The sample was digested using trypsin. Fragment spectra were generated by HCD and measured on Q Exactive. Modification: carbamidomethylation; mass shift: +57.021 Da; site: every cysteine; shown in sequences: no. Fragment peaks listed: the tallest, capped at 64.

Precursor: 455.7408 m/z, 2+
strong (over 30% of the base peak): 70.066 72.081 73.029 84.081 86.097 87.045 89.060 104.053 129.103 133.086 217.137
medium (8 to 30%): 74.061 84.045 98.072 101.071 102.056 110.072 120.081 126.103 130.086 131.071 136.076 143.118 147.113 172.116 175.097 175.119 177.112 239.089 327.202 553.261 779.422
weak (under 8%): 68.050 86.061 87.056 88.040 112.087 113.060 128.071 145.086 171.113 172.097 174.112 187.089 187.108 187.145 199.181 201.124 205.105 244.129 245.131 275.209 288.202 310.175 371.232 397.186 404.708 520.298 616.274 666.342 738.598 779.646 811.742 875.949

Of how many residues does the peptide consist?
Number of residues: 7.

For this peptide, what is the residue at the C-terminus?
Lysine, K.

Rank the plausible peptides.
MLIDQYK, probability 98%

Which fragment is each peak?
[(147.113, "y(1)"), (310.175, "y(2)"), (553.261, "y(4)"), (666.342, "y(5)"), (779.422, "y(6)"), (245.131, "b(2)"), (129.103, "y(1)-H2O"), (130.086, "y(1)-NH3"), (217.137, "a(2)"), (84.045, "immonium Q-NH3"), (84.081, "immonium K-NH3"), (86.097, "immonium L/I"), (88.040, "immonium D"), (101.071, "immonium Q"), (104.053, "immonium M"), (136.076, "immonium Y")]